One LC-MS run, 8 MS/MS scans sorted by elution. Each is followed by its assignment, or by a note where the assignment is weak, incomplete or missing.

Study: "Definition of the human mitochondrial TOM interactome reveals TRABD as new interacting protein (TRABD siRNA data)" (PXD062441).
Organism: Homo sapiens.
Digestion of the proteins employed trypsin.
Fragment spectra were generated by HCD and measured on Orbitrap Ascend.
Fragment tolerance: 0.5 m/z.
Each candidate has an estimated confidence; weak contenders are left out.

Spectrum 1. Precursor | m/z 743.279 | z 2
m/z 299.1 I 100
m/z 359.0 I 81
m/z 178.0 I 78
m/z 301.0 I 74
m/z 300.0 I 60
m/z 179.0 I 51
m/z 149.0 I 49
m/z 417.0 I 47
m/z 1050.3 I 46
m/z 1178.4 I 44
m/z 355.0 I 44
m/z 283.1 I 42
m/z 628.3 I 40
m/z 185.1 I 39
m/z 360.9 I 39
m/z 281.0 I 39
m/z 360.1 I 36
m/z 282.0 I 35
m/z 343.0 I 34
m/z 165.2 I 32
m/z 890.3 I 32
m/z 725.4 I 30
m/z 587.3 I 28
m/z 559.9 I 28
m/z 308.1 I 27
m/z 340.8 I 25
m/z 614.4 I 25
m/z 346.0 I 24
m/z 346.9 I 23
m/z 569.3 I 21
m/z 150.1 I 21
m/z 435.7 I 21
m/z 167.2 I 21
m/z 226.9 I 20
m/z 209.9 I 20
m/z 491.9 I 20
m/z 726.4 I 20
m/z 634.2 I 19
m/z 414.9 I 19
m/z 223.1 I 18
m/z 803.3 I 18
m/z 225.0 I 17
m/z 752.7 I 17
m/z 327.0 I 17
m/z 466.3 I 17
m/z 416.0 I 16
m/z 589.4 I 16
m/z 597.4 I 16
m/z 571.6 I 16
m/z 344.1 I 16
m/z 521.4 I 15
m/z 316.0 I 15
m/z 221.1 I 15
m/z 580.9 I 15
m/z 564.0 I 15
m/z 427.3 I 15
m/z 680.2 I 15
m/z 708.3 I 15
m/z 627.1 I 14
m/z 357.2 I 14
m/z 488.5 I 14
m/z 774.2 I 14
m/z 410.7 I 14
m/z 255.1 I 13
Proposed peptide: FC[Carbamidomethyl]QC[Carbamidomethyl]SSEC[Carbamidomethyl]QNR[Label:13C(6)15N(4)], 0.99
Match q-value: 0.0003
Taxon: Homo sapiens
Observed mass: 1484.543 Da
Marked peaks: 185.1 -> y1; 299.1 -> y2; 427.3 -> y3; 587.3 -> y4; 803.3 -> y6; 890.3 -> y7; 1050.3 -> y8; 1178.4 -> y9; 308.1 -> b2; 281.0 -> y2-H2O; 569.3 -> y4-H2O

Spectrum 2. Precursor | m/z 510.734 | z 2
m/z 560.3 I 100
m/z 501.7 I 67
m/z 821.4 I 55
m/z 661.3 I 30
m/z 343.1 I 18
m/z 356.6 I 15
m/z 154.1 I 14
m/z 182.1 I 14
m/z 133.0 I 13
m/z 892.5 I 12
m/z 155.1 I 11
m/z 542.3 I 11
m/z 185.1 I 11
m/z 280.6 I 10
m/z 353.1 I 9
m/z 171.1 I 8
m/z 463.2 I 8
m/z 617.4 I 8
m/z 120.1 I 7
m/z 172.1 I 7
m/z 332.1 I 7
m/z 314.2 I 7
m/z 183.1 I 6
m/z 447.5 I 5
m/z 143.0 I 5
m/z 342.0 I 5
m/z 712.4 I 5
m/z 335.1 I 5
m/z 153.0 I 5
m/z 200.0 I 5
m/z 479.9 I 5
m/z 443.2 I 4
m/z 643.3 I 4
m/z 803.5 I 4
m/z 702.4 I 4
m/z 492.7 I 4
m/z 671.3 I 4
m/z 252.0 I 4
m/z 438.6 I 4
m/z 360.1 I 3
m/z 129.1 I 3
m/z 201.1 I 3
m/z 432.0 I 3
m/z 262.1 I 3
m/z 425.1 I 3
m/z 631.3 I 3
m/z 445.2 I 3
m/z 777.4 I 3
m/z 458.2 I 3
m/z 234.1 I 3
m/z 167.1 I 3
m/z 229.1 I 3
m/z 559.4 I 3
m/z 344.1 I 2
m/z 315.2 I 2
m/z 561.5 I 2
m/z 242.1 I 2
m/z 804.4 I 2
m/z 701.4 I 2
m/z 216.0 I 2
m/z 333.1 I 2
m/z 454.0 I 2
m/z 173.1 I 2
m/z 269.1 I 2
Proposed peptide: QAC[Carbamidomethyl]TPMFR[Label:13C(6)15N(4)], 0.99
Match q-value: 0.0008
Taxon: Homo sapiens
Observed mass: 1019.453 Da
Marked peaks: 185.1 -> y1; 463.2 -> y3; 560.3 -> y4; 280.6 -> y4++; 661.3 -> y5; 821.4 -> y6; 892.5 -> y7; 200.0 -> b2; 360.1 -> b3; 167.1 -> y1-H2O; 314.2 -> y2-H2O; 445.2 -> y3-H2O; 542.3 -> y4-H2O; 643.3 -> y5-H2O; 182.1 -> b2-H2O; 343.1 -> b3-NH3; 443.2 -> b4-H2O; 671.3 -> b6-H2O; 501.7 -> precursor-H2O++; 120.1 -> imm(F); 561.5 -> y4 M+1

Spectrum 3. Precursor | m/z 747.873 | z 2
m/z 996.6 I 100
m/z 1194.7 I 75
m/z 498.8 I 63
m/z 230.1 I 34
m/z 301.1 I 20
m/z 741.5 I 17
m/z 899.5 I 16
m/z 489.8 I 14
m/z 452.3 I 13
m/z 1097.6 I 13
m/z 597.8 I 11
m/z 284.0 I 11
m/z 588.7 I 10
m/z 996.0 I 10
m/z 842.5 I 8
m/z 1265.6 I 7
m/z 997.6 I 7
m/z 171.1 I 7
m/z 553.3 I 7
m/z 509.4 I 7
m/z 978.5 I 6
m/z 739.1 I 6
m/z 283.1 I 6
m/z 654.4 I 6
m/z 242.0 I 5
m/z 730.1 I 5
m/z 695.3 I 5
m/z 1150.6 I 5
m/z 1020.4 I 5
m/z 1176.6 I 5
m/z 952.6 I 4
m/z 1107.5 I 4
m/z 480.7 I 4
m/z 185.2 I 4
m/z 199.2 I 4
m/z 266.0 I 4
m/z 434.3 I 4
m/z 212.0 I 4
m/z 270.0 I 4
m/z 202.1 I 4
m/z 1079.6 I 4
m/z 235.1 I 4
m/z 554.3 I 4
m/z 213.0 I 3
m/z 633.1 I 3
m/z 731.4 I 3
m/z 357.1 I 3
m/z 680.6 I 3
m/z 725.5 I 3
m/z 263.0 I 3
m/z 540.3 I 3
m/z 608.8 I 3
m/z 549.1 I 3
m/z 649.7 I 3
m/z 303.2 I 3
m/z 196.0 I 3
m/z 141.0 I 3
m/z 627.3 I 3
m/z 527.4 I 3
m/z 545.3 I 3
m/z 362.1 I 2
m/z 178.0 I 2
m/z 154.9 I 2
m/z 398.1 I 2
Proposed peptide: NDAPTPGTSTTPGLR[Label:13C(6)15N(4)], 0.99
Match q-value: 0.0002
Taxon: Homo sapiens
Observed mass: 1493.731 Da
Marked peaks: 185.2 -> y1; 452.3 -> y4; 553.3 -> y5; 654.4 -> y6; 741.5 -> y7; 842.5 -> y8; 899.5 -> y9; 996.6 -> y10; 498.8 -> y10++; 1097.6 -> y11; 1194.7 -> y12; 597.8 -> y12++; 1265.6 -> y13; 230.1 -> b2; 301.1 -> b3; 398.1 -> b4; 434.3 -> y4-H2O; 978.5 -> y10-H2O; 489.8 -> y10-H2O++; 1079.6 -> y11-H2O; 1176.6 -> y12-H2O; 212.0 -> b2-H2O; 283.1 -> b3-H2O; 284.0 -> b3-NH3; 202.1 -> a2; 739.1 -> precursor-H2O++; 997.6 -> y10 M+1

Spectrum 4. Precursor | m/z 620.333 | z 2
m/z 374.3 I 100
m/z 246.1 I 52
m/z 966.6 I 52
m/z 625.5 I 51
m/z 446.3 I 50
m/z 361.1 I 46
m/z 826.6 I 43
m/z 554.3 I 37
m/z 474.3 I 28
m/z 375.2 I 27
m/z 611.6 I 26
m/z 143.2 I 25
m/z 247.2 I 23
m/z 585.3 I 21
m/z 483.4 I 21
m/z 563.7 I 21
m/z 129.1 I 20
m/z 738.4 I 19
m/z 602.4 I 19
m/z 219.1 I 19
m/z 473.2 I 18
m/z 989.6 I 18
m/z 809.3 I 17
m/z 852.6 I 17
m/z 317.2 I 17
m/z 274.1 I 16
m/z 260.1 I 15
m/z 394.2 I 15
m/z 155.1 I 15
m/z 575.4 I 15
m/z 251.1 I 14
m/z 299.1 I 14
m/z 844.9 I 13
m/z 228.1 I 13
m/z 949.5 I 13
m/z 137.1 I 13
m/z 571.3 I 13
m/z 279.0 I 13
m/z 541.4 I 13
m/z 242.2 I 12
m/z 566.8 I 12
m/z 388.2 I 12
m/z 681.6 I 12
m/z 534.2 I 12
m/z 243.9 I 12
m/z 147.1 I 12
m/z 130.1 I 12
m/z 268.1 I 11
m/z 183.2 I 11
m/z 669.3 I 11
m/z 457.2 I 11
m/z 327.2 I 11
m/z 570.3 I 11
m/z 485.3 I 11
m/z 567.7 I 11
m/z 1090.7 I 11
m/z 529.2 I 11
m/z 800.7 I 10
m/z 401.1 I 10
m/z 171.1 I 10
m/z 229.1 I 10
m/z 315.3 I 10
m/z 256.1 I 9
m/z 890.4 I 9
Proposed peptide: C[Carbamidomethyl]LNNLAASQLK[Label:13C(6)15N(2)], 0.99
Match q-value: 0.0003
Taxon: Homo sapiens
Observed mass: 1238.651 Da
Marked peaks: 155.1 -> y1; 268.1 -> y2; 483.4 -> y4; 554.3 -> y5; 625.5 -> y6; 738.4 -> y7; 852.6 -> y8; 966.6 -> y9; 274.1 -> b2; 388.2 -> b3; 949.5 -> y9-NH3; 256.1 -> b2-H2O; 669.3 -> b6-NH3; 246.1 -> a2; 474.3 -> a4; 611.6 -> precursor-H2O++

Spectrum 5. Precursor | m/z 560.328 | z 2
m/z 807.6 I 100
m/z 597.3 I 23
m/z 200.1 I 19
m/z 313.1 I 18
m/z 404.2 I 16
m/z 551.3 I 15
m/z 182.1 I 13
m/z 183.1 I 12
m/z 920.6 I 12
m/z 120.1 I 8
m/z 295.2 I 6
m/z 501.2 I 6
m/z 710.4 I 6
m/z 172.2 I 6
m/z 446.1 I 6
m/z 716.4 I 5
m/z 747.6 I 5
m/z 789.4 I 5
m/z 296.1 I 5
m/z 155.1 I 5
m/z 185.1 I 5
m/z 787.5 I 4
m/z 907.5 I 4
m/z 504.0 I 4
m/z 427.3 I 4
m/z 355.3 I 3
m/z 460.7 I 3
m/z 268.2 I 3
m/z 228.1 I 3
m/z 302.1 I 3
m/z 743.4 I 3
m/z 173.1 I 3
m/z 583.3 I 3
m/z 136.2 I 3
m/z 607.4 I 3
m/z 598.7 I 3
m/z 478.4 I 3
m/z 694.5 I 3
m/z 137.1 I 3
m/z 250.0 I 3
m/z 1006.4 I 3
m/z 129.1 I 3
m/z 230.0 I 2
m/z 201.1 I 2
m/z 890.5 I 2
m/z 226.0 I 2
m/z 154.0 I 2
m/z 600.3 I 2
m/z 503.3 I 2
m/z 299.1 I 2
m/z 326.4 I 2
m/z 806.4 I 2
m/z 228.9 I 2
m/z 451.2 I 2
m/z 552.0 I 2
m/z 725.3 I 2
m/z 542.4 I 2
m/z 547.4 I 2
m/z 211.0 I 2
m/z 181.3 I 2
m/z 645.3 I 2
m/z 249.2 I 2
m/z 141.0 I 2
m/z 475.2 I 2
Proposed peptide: QAIPIGLQNR[Label:13C(6)15N(4)], 0.99
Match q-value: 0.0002
Taxon: Homo sapiens
Observed mass: 1118.641 Da
Marked peaks: 185.1 -> y1; 427.3 -> y3; 597.3 -> y5; 710.4 -> y6; 807.6 -> y7; 404.2 -> y7++; 920.6 -> y8; 200.1 -> b2; 313.1 -> b3; 789.4 -> y7-H2O; 182.1 -> b2-H2O; 295.2 -> b3-H2O; 172.2 -> a2; 907.5 -> a9; 551.3 -> precursor-H2O++

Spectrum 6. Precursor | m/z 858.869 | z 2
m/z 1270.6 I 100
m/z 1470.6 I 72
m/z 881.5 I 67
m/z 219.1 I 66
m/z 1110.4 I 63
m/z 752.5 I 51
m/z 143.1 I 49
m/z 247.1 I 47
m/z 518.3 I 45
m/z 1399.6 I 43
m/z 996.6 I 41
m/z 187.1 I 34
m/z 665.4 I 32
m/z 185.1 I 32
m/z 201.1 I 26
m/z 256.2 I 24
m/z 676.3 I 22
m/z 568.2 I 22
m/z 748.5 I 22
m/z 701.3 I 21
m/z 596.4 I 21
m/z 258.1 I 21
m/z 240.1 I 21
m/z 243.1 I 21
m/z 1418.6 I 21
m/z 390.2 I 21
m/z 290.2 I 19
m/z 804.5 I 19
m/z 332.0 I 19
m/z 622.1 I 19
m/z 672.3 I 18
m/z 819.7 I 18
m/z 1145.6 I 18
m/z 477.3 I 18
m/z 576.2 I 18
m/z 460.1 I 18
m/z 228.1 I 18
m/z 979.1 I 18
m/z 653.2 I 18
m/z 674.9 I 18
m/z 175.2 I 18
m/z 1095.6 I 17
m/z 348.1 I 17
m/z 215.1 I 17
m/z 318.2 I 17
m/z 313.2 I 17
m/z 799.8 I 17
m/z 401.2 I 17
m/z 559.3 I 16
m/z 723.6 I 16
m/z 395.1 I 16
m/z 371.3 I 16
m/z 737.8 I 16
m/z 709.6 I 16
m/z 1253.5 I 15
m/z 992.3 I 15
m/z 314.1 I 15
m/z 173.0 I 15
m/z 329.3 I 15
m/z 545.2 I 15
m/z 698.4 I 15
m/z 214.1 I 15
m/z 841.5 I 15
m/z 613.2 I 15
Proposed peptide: VFAEC[Carbamidomethyl]NDESFWFR[Label:13C(6)15N(4)], 0.99
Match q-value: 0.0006
Taxon: Homo sapiens
Observed mass: 1715.723 Da
Marked peaks: 185.1 -> y1; 332.0 -> y2; 518.3 -> y3; 665.4 -> y4; 752.5 -> y5; 881.5 -> y6; 996.6 -> y7; 1110.4 -> y8; 1270.6 -> y9; 1399.6 -> y10; 1470.6 -> y11; 247.1 -> b2; 318.2 -> b3; 1253.5 -> y9-NH3; 219.1 -> a2; 290.2 -> a3

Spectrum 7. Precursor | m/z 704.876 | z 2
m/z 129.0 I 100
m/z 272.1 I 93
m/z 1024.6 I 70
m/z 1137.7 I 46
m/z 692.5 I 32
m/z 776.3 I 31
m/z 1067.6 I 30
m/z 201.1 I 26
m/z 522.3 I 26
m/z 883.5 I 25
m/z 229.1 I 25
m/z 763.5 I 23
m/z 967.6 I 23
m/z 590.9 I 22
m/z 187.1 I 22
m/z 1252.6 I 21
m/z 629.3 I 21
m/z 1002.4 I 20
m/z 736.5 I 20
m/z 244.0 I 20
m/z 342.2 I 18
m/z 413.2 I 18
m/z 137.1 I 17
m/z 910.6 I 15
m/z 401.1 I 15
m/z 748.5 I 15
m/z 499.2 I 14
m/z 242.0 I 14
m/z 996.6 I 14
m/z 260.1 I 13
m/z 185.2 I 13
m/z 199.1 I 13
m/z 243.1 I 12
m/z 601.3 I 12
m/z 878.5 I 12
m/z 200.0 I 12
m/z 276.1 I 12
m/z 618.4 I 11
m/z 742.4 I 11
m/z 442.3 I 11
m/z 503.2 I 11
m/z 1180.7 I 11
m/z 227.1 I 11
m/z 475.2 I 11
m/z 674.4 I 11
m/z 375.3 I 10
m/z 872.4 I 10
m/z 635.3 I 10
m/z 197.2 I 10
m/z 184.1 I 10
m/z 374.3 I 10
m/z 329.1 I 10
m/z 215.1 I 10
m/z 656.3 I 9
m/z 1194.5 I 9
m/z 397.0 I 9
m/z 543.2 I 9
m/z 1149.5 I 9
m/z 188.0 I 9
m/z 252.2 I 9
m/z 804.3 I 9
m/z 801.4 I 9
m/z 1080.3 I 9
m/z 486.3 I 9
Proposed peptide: [Carbamidomethyl]-VDLGGFAGLFDLK, 0.75
Observed mass: 1407.737 Da
Marked peaks: 260.1 -> y2; 375.3 -> y3; 522.3 -> y4; 635.3 -> y5; 692.5 -> y6; 763.5 -> y7; 910.6 -> y8; 967.6 -> y9; 1024.6 -> y10; 1137.7 -> y11; 1252.6 -> y12; 272.1 -> b2; 442.3 -> b4; 499.2 -> b5; 129.0 -> a1 or y1-H2O; 618.4 -> y5-NH3 or a6

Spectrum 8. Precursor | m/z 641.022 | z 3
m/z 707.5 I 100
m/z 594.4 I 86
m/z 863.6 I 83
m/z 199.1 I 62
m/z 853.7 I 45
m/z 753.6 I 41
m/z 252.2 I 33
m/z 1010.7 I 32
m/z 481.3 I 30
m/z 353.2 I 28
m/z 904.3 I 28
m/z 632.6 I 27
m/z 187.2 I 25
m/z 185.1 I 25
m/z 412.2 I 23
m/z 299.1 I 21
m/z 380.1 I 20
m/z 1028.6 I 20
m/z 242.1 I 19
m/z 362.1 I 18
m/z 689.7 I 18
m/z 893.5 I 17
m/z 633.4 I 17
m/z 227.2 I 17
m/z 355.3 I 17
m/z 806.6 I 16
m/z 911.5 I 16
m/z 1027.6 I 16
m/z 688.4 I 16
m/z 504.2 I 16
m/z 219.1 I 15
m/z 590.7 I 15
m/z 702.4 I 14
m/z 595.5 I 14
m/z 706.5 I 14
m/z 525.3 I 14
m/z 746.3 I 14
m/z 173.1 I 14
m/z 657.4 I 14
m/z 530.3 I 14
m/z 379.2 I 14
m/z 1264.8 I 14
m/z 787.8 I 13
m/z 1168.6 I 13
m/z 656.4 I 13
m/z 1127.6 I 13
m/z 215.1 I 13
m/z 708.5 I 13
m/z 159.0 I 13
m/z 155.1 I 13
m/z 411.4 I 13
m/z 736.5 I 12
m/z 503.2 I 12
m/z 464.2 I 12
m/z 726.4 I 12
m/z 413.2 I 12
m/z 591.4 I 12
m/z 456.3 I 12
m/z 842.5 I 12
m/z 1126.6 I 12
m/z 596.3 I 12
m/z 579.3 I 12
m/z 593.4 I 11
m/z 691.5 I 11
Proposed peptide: LLYDTFSAFGVILQTPK[Label:13C(6)15N(2)], 0.99
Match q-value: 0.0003
Taxon: Homo sapiens
Observed mass: 1920.044 Da
Marked peaks: 155.1 -> y1; 252.2 -> y2; 353.2 -> y3; 481.3 -> y4; 594.4 -> y5; 707.5 -> y6; 806.6 -> y7; 863.6 -> y8; 1010.7 -> y9; 1168.6 -> y11; 227.2 -> b2; 753.6 -> b6; 911.5 -> b8; 456.3 -> b8++; 199.1 -> a2; 595.5 -> y5 M+1; 708.5 -> y6 M+1